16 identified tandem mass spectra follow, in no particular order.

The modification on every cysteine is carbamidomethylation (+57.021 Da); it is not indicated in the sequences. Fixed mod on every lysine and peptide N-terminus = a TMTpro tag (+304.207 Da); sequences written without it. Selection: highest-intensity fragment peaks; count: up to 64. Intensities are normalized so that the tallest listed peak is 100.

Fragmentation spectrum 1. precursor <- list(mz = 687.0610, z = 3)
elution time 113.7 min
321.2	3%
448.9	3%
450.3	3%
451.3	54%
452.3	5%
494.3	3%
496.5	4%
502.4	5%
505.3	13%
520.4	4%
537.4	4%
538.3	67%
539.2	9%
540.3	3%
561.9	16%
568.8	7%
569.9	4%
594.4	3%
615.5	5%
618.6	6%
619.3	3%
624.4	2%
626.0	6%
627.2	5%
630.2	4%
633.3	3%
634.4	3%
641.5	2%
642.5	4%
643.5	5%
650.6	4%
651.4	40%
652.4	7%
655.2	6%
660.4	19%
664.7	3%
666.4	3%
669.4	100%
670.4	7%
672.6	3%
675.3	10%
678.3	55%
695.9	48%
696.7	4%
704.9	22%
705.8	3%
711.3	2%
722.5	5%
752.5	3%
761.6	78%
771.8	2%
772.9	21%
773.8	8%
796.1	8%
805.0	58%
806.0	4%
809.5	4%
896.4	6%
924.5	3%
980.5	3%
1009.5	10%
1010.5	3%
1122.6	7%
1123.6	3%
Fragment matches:
| m/z | ion |
|---|---|
| 451.3 | y1 |
| 538.3 | y2 |
| 651.4 | y3 |
| 722.5 | y4 |
| 809.5 | y5 |
| 896.4 | b5 |
| 1009.5 | b6 |
| 505.3 | b6++ |
| 1122.6 | b7 |
| 561.9 | b7++ |
| 669.4 | b9++ |
| 761.6 | b11++ |
| 805.0 | b12++ |
| 660.4 | b9-H2O++ |
| 695.9 | b10-H2O++ |
| 452.3 | y1 isotope |
| 539.2 | y2 isotope |
| 652.4 | y3 isotope |
| 1010.5 | b6 isotope |
| 1123.6 | b7 isotope |
Peptide candidates:
- SQNFDILQSAISK, probability 99%

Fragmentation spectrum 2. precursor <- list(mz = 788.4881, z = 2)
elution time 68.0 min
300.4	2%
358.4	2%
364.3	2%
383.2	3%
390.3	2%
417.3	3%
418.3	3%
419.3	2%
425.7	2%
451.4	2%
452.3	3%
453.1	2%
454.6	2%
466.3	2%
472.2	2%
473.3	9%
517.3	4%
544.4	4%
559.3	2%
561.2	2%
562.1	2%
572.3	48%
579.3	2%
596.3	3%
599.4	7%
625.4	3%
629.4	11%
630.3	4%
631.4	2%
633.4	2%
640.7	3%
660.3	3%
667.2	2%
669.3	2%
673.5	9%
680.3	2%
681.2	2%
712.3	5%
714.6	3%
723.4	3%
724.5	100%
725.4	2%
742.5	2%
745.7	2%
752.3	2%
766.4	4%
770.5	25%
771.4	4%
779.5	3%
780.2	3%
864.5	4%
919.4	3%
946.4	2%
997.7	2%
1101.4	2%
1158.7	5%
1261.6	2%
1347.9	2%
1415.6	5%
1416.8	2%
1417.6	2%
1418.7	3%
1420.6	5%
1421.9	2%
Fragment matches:
| m/z | ion |
|---|---|
| 579.3 | y2 |
| 946.4 | y5 |
| 1158.7 | y7 |
| 418.3 | b1 |
| 517.3 | b2 |
| 997.7 | b6 |
| 390.3 | a1 |
| 779.5 | parent-H2O++ |
Peptide candidates:
- IVLHTEQK, probability 90%

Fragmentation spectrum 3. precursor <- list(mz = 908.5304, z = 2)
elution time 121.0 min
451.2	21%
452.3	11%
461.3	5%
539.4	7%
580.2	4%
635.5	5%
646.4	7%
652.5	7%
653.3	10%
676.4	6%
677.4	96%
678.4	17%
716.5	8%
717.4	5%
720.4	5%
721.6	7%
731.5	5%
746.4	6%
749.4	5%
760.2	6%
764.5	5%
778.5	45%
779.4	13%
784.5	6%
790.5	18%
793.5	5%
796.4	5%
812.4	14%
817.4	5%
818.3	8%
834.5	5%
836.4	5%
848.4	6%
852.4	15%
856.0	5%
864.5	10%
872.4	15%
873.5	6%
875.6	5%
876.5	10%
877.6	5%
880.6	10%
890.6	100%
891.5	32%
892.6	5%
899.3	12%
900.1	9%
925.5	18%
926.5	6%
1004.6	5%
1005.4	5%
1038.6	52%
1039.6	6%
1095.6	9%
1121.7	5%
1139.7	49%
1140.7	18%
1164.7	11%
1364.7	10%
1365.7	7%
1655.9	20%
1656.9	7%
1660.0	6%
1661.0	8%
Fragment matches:
| m/z | ion |
|---|---|
| 451.2 | y1 |
| 677.4 | y3 |
| 778.5 | y4 |
| 891.5 | y5 |
| 1004.6 | y6 |
| 1164.7 | y7 |
| 1364.7 | y9 |
| 452.3 | b1 |
| 539.4 | b2 |
| 652.5 | b3 |
| 812.4 | b4 |
| 925.5 | b5 |
| 1038.6 | b6 |
| 1139.7 | b7 |
| 1365.7 | b9 |
| 1121.7 | b7-H2O |
| 784.5 | a4 |
| 899.3 | parent-H2O++ |
| 678.4 | y3 isotope |
| 779.4 | y4 isotope |
| 892.6 | y5 isotope |
| 926.5 | b5 isotope |
| 1039.6 | b6 isotope |
| 1140.7 | b7 isotope |
Peptide candidates:
- FSLCILTPEK, probability 99%

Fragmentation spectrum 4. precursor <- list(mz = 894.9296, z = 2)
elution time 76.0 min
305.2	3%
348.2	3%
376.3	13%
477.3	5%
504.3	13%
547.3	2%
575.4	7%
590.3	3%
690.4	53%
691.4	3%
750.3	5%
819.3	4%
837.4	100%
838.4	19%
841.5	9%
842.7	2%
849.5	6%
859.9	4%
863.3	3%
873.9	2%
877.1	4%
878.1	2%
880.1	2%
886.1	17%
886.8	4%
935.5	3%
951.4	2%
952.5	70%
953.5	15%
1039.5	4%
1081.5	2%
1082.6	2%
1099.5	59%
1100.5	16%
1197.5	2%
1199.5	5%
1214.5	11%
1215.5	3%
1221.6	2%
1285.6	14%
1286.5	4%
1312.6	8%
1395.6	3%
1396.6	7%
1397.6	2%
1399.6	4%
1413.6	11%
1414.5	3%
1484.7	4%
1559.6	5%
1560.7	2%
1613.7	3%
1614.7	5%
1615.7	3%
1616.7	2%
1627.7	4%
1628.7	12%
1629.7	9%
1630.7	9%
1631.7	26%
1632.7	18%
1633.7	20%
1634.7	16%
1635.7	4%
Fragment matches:
| m/z | ion |
|---|---|
| 477.3 | y4 |
| 590.3 | y5 |
| 750.3 | y6 |
| 837.4 | y7 |
| 1099.5 | y9 |
| 1214.5 | y10 |
| 1285.6 | y11 |
| 1413.6 | y12 |
| 376.3 | b1 |
| 504.3 | b2 |
| 575.4 | b3 |
| 690.4 | b4 |
| 1039.5 | b7 |
| 1199.5 | b8 |
| 1312.6 | b9 |
| 1399.6 | b10 |
| 1614.7 | b12 |
| 1081.5 | y9-H2O |
| 1197.5 | y10-NH3 |
| 1395.6 | y12-H2O |
| 1396.6 | y12-NH3 |
| 348.2 | a1 |
| 547.3 | a3 |
| 952.5 | y8 or b6 |
| 886.1 | parent-H2O++ |
| 691.4 | b4 isotope |
| 838.4 | y7 isotope |
| 1100.5 | y9 isotope |
| 1215.5 | y10 isotope |
| 1286.5 | y11 isotope |
| 1397.6 | y12-NH3 isotope |
| 1414.5 | y12 isotope |
| 1615.7 | b12 isotope |
Peptide candidates:
- AQADFDSCISSQR, probability 99%

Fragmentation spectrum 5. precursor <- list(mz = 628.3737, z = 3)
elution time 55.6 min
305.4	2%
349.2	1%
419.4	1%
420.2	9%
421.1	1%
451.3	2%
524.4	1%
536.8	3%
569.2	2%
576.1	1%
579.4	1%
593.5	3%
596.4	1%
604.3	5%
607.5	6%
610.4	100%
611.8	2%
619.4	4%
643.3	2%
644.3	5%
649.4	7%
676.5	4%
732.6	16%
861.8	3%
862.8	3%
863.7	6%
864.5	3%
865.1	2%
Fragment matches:
| m/z | ion |
|---|---|
| 451.3 | y1 |
| 676.5 | y3 |
| 619.4 | y5++ |
| 732.6 | y7++ |
| 420.2 | b1 |
| 604.3 | b5++ |
| 610.4 | y5-H2O++ |
| 421.1 | b1 isotope |
Peptide candidates:
- DPEKEPQK, probability 99%

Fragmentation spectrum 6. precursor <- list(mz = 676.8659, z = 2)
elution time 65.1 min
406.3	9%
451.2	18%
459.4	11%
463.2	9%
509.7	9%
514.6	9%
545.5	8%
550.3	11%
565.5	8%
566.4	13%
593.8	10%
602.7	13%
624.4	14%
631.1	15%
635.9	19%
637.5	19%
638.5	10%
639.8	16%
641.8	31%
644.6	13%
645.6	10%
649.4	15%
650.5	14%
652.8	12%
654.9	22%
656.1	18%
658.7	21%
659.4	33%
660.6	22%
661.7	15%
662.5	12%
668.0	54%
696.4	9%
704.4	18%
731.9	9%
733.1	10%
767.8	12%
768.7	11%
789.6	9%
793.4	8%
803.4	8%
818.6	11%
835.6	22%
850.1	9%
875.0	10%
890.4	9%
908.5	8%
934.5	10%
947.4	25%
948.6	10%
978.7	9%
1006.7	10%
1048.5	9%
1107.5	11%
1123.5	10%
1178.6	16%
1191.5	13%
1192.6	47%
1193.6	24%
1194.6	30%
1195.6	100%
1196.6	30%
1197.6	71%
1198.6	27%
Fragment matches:
| m/z | ion |
|---|---|
| 704.4 | y7 |
| 803.4 | y8 |
| 890.4 | y9 |
| 947.4 | y10 |
| 406.3 | b1 |
| 463.2 | b2 |
| 550.3 | b3 |
| 649.4 | b4 |
| 793.4 | b6 |
| 1107.5 | b9 |
| 1178.6 | b10 |
| 668.0 | parent-H2O++ |
| 948.6 | y10 isotope |
Peptide candidates:
- TGSVGSWGAAR, probability 90%

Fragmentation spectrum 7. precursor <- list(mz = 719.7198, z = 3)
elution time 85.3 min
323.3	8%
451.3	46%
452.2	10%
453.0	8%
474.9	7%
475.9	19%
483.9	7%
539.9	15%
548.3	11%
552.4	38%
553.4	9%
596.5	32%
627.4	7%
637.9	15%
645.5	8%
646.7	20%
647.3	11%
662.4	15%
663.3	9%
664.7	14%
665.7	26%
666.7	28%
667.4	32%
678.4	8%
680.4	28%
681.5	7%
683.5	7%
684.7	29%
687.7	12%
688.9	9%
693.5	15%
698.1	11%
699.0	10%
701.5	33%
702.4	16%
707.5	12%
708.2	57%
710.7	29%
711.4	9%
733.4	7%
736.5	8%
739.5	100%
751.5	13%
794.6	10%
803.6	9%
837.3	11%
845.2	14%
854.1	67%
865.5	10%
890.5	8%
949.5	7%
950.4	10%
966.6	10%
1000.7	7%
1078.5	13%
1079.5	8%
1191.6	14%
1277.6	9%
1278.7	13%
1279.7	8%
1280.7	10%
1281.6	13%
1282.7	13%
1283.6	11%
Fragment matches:
| m/z | ion |
|---|---|
| 451.3 | y1 |
| 552.4 | y2 |
| 680.4 | y3 |
| 751.5 | y4 |
| 865.5 | y5 |
| 966.6 | y6 |
| 483.9 | y6++ |
| 837.3 | b5 |
| 950.4 | b6 |
| 1078.5 | b7 |
| 539.9 | b7++ |
| 1191.6 | b8 |
| 596.5 | b8++ |
| 647.3 | b9++ |
| 739.5 | b11++ |
| 803.6 | b12++ |
| 854.1 | b13++ |
| 662.4 | y3-H2O |
| 733.4 | y4-H2O |
| 949.5 | y6-NH3 |
| 637.9 | b9-H2O++ |
| 794.6 | b12-H2O++ |
| 845.2 | b13-H2O++ |
| 452.2 | y1 isotope |
| 553.4 | y2 isotope |
| 663.3 | y3-H2O isotope |
| 681.5 | y3 isotope |
| 1079.5 | b7 isotope |
Peptide candidates:
- AADCDLQITNAQTK, probability 99%

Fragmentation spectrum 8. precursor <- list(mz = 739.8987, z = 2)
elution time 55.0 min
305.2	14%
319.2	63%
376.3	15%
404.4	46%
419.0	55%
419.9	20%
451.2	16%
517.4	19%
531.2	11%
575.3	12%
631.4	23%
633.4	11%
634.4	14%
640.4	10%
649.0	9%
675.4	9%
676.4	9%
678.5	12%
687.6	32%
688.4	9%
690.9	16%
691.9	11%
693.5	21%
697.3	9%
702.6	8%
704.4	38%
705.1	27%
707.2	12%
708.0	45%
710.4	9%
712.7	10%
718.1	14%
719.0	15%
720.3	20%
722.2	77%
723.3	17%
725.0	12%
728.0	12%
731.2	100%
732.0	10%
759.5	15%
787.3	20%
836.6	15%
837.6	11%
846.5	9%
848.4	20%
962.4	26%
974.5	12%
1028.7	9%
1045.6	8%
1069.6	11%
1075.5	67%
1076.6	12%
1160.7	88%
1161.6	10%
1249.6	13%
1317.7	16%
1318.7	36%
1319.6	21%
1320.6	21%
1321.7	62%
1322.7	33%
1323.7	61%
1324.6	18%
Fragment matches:
| m/z | ion |
|---|---|
| 319.2 | y3 |
| 633.4 | y6 |
| 720.3 | y7 |
| 848.4 | y9 |
| 962.4 | y10 |
| 1075.5 | y11 |
| 404.4 | b1 |
| 517.4 | b2 |
| 631.4 | b3 |
| 688.4 | b4 |
| 759.5 | b5 |
| 846.5 | b6 |
| 974.5 | b7 |
| 1045.6 | b8 |
| 1160.7 | b9 |
| 376.3 | a1 |
| 731.2 | parent-H2O++ |
| 1076.6 | y11 isotope |
| 1161.6 | b9 isotope |
Peptide candidates:
- VLNGASQADSGR, probability 99%

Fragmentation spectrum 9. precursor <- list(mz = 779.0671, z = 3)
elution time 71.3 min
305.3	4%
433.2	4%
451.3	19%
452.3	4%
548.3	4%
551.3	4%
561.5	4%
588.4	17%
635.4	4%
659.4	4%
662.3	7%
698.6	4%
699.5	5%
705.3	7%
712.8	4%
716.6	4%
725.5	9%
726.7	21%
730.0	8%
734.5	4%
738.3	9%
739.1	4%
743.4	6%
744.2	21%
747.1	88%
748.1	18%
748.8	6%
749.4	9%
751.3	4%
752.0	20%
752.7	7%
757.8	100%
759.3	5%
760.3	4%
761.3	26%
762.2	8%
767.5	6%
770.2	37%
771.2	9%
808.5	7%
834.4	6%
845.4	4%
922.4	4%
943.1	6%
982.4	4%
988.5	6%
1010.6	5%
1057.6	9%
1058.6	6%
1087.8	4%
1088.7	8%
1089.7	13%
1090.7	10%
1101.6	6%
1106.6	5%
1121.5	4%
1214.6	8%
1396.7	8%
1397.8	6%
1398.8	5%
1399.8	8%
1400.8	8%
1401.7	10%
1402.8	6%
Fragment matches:
| m/z | ion |
|---|---|
| 451.3 | y1 |
| 588.4 | y2 |
| 716.6 | y3 |
| 845.4 | y4 |
| 1121.5 | y6 |
| 662.3 | b3 |
| 834.4 | b5 |
| 988.5 | b7 |
| 1101.6 | b8 |
| 551.3 | b8++ |
| 1214.6 | b9 |
| 943.1 | b14++ |
| 759.3 | b4-H2O |
| 749.4 | a4 |
| 452.3 | y1 isotope |
Peptide candidates:
- NNEDGPGLIM[Oxidation]EEQHK, probability 90%

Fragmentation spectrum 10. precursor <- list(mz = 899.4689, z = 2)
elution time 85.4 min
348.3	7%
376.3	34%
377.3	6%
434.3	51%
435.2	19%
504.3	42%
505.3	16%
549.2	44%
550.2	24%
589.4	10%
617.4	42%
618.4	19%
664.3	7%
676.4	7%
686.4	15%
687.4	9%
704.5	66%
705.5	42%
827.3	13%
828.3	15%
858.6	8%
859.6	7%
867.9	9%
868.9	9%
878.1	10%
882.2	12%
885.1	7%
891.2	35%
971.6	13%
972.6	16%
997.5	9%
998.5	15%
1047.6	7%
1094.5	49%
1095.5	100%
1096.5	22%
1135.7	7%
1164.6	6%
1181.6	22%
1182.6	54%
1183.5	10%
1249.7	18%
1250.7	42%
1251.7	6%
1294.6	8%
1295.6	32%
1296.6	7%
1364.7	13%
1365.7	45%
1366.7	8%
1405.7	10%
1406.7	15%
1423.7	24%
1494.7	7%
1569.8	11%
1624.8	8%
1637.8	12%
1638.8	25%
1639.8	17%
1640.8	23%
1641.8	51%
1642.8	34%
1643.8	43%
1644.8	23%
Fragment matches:
| m/z | ion |
|---|---|
| 434.3 | y4 |
| 549.2 | y5 |
| 664.3 | y6 |
| 827.3 | y7 |
| 997.5 | y9 |
| 1094.5 | y10 |
| 1181.6 | y11 |
| 1294.6 | y12 |
| 376.3 | b1 |
| 504.3 | b2 |
| 617.4 | b3 |
| 704.5 | b4 |
| 858.6 | b6 |
| 971.6 | b7 |
| 1249.7 | b9 |
| 1364.7 | b10 |
| 1164.6 | y11-NH3 |
| 1405.7 | y13-NH3 |
| 686.4 | b4-H2O |
| 348.3 | a1 |
| 589.4 | a3 |
| 676.4 | a4 |
| 377.3 | b1 isotope |
| 435.2 | y4 isotope |
| 505.3 | b2 isotope |
| 618.4 | b3 isotope |
Peptide candidates:
- AQLSPGIYDDTSAR, probability 99%

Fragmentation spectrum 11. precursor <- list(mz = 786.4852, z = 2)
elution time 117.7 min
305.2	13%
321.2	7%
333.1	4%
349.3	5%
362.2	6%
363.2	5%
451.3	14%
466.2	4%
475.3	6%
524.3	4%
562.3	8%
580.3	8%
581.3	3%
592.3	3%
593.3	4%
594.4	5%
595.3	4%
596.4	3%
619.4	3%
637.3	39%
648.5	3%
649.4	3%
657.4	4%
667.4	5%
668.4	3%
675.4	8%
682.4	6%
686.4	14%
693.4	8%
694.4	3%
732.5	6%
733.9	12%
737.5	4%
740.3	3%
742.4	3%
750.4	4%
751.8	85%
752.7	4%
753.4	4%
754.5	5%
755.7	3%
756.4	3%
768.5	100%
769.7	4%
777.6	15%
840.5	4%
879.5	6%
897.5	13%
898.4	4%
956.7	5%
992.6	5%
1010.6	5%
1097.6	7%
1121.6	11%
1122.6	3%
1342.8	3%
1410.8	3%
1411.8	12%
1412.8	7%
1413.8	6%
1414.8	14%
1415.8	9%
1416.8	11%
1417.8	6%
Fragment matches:
| m/z | ion |
|---|---|
| 451.3 | y1 |
| 580.3 | y2 |
| 693.4 | y3 |
| 840.5 | y4 |
| 897.5 | y5 |
| 1010.6 | y6 |
| 1097.6 | y7 |
| 362.2 | b1 |
| 475.3 | b2 |
| 562.3 | b3 |
| 675.4 | b4 |
| 732.5 | b5 |
| 1121.6 | b8 |
| 657.4 | b4-H2O |
| 777.6 | parent-H2O++ |
| 581.3 | y2 isotope |
| 694.4 | y3 isotope |
| 898.4 | y5 isotope |
| 1122.6 | b8 isotope |
Peptide candidates:
- GLSLGFLEK, probability 99%

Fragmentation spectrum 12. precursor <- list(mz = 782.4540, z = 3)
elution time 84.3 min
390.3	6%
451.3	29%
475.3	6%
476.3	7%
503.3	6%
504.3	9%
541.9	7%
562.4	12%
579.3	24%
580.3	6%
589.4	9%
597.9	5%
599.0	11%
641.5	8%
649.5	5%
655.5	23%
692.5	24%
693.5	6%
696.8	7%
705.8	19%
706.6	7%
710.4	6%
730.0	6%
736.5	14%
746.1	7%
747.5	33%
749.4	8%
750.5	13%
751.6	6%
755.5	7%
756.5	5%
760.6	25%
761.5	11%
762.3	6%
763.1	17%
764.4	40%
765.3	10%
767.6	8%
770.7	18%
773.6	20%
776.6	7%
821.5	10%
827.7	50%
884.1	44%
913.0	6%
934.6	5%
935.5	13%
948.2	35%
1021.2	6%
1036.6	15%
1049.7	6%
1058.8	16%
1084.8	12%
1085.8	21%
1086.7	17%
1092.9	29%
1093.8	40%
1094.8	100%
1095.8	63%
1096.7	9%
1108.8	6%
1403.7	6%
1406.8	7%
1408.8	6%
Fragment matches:
| m/z | ion |
|---|---|
| 451.3 | y1 |
| 579.3 | y2 |
| 692.5 | y3 |
| 821.5 | y4 |
| 935.5 | y5 |
| 1036.6 | y6 |
| 913.0 | y10++ |
| 541.9 | b4++ |
| 599.0 | b5++ |
| 655.5 | b6++ |
| 705.8 | b7++ |
| 763.1 | b8++ |
| 827.7 | b9++ |
| 884.1 | b10++ |
| 948.2 | b11++ |
| 562.4 | y2-NH3 |
| 503.3 | b2-H2O |
| 776.6 | parent-H2O+++ |
| 580.3 | y2 isotope |
| 693.5 | y3 isotope |
Peptide candidates:
- SEKENLTNELQK, probability 99%

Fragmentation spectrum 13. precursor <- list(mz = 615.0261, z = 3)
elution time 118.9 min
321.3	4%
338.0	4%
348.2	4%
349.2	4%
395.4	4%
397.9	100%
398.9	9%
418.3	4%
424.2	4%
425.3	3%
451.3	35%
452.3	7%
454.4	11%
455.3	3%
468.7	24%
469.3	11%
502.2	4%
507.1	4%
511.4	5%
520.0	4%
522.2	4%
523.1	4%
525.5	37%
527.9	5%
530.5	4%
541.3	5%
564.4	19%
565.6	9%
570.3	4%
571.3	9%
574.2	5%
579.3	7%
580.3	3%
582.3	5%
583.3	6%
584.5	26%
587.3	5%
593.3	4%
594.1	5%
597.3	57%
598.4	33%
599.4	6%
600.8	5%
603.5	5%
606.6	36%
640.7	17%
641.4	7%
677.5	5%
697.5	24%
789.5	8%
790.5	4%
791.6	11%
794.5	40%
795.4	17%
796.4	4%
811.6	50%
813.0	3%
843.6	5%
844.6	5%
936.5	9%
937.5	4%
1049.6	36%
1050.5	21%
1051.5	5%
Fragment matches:
| m/z | ion |
|---|---|
| 451.3 | y1 |
| 598.4 | y2 |
| 697.5 | y3 |
| 794.5 | y4 |
| 397.9 | y4++ |
| 454.4 | y5++ |
| 527.9 | y6++ |
| 677.5 | y9++ |
| 789.5 | b5 |
| 936.5 | b6 |
| 468.7 | b6++ |
| 1049.6 | b7 |
| 525.5 | b7++ |
| 452.3 | y1 isotope |
| 599.4 | y2 isotope |
| 790.5 | b5 isotope |
| 795.4 | y4 isotope |
| 937.5 | b6 isotope |
| 1050.5 | b7 isotope |
Peptide candidates:
- NALADFLPVM[Oxidation]K, probability 99%

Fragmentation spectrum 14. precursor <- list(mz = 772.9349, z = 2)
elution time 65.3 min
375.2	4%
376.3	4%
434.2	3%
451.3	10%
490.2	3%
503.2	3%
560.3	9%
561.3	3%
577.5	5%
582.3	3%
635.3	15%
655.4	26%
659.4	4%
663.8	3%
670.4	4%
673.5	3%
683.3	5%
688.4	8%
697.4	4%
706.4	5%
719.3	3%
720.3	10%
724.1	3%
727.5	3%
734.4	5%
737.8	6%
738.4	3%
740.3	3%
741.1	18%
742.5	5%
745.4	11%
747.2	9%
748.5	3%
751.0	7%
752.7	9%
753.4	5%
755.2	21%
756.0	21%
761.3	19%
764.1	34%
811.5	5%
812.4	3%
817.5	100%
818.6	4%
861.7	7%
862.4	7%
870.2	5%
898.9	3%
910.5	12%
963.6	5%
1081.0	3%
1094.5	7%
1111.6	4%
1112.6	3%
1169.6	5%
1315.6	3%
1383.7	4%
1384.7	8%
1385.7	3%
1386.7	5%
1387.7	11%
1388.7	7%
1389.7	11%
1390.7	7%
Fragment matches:
| m/z | ion |
|---|---|
| 451.3 | y1 |
| 582.3 | y2 |
| 683.3 | y3 |
| 811.5 | y4 |
| 910.5 | y5 |
| 1169.6 | y8 |
| 376.3 | b1 |
| 635.3 | b4 |
| 734.4 | b5 |
| 862.4 | b6 |
| 963.6 | b7 |
| 1094.5 | b8 |
| 434.2 | y1-NH3 |
| 764.1 | parent-H2O++ |
| 812.4 | y4 isotope |
Peptide candidates:
- ASGDVQTMK, probability 99%

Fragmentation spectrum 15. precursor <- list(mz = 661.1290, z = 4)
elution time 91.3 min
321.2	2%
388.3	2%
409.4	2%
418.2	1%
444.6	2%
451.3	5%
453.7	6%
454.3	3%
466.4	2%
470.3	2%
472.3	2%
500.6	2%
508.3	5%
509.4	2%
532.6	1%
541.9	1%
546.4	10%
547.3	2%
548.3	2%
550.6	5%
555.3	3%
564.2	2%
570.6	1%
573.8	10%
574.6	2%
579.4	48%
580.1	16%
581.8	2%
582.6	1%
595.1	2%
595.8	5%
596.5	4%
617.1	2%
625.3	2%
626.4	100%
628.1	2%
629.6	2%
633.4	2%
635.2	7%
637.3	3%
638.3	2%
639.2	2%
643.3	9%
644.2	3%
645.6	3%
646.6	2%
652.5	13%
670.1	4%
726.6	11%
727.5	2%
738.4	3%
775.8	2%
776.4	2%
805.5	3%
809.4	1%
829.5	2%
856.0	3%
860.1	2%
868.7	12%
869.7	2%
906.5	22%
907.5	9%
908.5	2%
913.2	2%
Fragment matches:
| m/z | ion |
|---|---|
| 451.3 | y1 |
| 508.3 | y2 |
| 637.3 | y3 |
| 738.4 | y4 |
| 906.5 | y6 |
| 453.7 | y6++ |
| 670.1 | y7++ |
| 726.6 | y8++ |
| 856.0 | y10++ |
| 913.2 | y11++ |
| 555.3 | b2 |
| 546.4 | b6++ |
| 595.8 | b7++ |
| 652.5 | b8++ |
| 868.7 | b9++ |
| 579.4 | b9+++ |
| 643.3 | b8-H2O++ |
| 907.5 | y6 isotope |
Peptide candidates:
- LHFDNCVLKPATEGK, probability 99%

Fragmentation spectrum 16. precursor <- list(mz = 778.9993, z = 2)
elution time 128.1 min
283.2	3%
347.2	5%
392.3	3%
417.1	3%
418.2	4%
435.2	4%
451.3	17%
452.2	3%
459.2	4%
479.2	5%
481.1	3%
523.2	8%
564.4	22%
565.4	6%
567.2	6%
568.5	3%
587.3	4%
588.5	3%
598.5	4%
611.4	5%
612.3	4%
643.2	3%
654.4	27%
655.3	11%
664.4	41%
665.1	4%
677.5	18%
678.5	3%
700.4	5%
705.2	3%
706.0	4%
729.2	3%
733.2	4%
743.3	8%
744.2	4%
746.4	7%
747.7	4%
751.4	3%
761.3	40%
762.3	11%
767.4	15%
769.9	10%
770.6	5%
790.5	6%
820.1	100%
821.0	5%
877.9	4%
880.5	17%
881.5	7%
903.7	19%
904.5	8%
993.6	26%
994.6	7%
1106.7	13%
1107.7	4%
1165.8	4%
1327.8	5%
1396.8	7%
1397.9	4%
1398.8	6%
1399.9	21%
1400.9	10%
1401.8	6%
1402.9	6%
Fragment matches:
| m/z | ion |
|---|---|
| 451.3 | y1 |
| 564.4 | y2 |
| 677.5 | y3 |
| 790.5 | y4 |
| 903.7 | y5 |
| 1165.8 | y7 |
| 392.3 | b1 |
| 654.4 | b3 |
| 767.4 | b4 |
| 880.5 | b5 |
| 993.6 | b6 |
| 1106.7 | b7 |
| 769.9 | parent-H2O++ |
| 452.2 | y1 isotope |
| 565.4 | y2 isotope |
| 655.3 | b3 isotope |
| 678.5 | y3 isotope |
| 881.5 | b5 isotope |
| 904.5 | y5 isotope |
| 994.6 | b6 isotope |
| 1107.7 | b7 isotope |
Peptide candidates:
- SFDLLILK, probability 99%

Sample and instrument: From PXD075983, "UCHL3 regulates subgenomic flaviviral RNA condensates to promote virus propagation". The sample is from Homo sapiens. The study asks which host proteins associate with Zika virus subgenomic flaviviral RNA (sfRNA) during infection. HEK293 cells expressing a BoxB-tagged sfRNA or a control RNA motif together with the BASU biotin ligase were infected with Zika virus or mock-infected, and biotinylated proteins were captured on streptavidin and quantified by isobaric-labelled LC-MS/MS. Sample details: strain: HEK293; material: streptavidin pulldown of cell lysate; extract: biotinylated proteins (BASU proximity labelling, streptavidin enrichment); mixed conditions: ZIKV sfRNA-BoxB or control RNA motif, Zika virus or mock infection. The protease here was trypsin. Spectra were recorded on Q Exactive HF using CID fragmentation. MS2 resolution: low (0.5 m/z tolerance).